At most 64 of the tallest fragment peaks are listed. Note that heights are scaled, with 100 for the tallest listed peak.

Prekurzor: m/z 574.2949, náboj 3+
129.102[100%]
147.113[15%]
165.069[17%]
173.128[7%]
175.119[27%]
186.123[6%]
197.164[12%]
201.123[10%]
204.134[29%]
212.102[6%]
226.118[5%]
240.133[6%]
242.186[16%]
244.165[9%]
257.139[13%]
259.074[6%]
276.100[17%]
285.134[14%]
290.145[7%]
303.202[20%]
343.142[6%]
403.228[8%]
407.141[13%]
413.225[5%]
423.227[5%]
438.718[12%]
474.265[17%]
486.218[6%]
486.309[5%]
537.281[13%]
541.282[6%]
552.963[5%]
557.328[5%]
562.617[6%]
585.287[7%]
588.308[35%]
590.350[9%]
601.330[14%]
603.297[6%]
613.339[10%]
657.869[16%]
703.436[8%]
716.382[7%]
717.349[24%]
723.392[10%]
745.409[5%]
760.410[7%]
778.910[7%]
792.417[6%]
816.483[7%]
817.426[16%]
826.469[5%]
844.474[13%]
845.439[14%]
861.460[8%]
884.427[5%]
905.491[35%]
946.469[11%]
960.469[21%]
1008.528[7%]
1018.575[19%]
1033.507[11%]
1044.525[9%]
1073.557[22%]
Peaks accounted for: 175.119 [y1]; 290.145 [y2]; 403.228 [y3]; 474.265 [y4]; 588.308 [y5]; 717.349 [y6]; 845.439 [y7]; 423.227 [y7^2+]; 960.469 [y8]; 1073.557 [y9]; 537.281 [y9^2+]; 601.330 [y10^2+]; 657.869 [y11^2+]; 723.392 [y12^2+]; 276.100 [b2]; 407.141 [b3]; 438.718 [b7^2+]; 778.910 [y13-NH3^2+]; 212.102 [b2-CH4SO]; 259.074 [b2-NH3]; 343.142 [b3-CH4SO]; 552.963 [parent-CH4SO^3+]; 486.309 [internal MLKL]
Proposed sequence: M[Oxidation]QMLKLDKENALDR
Certainty: low
Competing matches: M[Oxidation]QMLKLDKENAIDR [low]
I/L variants: identical fragment masses.
Neutral mass: 1719.863 Da

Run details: Sampled organism(s): Homo sapiens. The sample: clinical group: histologically normal; time: fetal; material: heart; extract: basic reversed-phase peptide fractionation; method: basic reversed-phase fractionation, LTQ Orbitrap Elite; fraction: 04. The protein sample was treated with trypsin for digestion. Fragmentation technique: HCD.